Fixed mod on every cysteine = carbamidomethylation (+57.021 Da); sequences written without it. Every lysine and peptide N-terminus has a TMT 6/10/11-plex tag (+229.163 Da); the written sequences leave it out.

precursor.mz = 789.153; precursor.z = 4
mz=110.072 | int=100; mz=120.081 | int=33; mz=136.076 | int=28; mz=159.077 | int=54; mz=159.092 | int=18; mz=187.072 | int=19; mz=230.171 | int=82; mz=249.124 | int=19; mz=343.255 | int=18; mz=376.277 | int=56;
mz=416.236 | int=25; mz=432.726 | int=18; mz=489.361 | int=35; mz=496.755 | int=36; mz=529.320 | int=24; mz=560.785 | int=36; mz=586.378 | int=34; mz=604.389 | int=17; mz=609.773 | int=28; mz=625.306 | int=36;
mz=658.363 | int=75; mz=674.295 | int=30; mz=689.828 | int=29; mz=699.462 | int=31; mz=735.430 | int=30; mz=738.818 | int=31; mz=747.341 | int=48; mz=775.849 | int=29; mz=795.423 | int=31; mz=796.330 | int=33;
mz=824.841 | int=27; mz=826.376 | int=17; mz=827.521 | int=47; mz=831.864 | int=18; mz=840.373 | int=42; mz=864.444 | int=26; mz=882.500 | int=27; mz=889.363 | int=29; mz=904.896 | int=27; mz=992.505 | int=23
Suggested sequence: no confident match

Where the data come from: The sample was prepared from Mus musculus. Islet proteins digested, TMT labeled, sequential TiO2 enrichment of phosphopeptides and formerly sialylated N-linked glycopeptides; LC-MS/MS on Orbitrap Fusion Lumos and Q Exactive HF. Experimental condition: strain: C57BL/6J; material: pancreatic islets.